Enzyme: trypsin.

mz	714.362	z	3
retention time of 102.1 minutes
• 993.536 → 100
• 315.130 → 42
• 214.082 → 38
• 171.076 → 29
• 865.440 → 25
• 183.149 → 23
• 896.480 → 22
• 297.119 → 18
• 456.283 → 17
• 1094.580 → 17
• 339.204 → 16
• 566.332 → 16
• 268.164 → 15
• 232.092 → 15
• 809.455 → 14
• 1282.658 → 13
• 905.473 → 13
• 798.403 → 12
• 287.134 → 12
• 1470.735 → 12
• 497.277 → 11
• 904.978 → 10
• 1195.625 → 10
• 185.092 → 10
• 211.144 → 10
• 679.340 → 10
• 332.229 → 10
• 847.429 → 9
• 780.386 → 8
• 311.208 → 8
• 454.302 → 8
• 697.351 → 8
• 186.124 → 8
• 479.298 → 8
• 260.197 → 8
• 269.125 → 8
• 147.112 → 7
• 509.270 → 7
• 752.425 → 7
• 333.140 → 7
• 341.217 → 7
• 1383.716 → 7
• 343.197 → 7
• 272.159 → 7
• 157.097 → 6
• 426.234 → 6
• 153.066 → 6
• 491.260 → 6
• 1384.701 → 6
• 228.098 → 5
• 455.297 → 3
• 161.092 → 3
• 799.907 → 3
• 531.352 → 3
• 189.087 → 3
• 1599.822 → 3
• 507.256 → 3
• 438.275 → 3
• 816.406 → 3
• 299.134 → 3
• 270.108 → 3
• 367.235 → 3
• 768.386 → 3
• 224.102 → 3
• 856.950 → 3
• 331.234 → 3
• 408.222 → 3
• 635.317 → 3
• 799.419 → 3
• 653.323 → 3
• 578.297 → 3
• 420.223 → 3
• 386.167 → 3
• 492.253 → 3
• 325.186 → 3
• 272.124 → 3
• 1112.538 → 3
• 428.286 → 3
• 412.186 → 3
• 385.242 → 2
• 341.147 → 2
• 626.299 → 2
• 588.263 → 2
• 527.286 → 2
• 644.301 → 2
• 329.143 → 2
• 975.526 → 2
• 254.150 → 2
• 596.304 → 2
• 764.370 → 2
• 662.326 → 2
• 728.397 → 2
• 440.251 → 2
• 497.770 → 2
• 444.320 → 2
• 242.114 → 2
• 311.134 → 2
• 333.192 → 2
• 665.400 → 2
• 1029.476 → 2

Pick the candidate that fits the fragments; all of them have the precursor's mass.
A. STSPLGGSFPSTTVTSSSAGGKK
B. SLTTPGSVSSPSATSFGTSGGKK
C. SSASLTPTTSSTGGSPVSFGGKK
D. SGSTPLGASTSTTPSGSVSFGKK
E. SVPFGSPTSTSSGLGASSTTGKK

Choice D, SGSTPLGASTSTTPSGSVSFGKK. Matching b and y ions: 4 for A, 2 for B, 4 for C, 19 for D and 2 for E.

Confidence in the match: very strong, 99%
Labelled peaks:
mz,ion
147.112,y1 +K
332.229,y3 +GK
479.298,y4 +F
566.332,y5 +S
665.400,y6 +V
752.425,y7 +S
809.455,y8 +G
896.480,y9 +S
993.536,y10 +P
497.277,y10^2
1094.580,y11 +T
1195.625,y12 +T
1282.658,y13 +S
1383.716,y14 +T
1470.735,y15 +S
799.907,y17^2 +GA
904.978,y19^2 +PL
232.092,b3 +SGS
333.140,b4 +T
975.526,y10-H2O
847.429,y18-H2O^2
214.082,b3-H2O
315.130,b4-H2O
412.186,b5-H2O
653.323,b8-H2O
1029.476,b12-H2O
157.097,internal-PS-CO
161.092,internal-ST-CO
171.076,internal-ST-H2O
183.149,internal-PL-CO
185.092,internal-PS
186.124,internal-GK
189.087,internal-ST
211.144,internal-PL
224.102,internal-PSG-H2O
242.114,internal-PSG
268.164,internal-PLG
329.143,internal-PSGS
333.192,internal-FGK
339.204,internal-PLGA
420.223,internal-SFGK
426.234,internal-PLGAS
527.286,internal-PLGAST
905.473,y19^2 isotope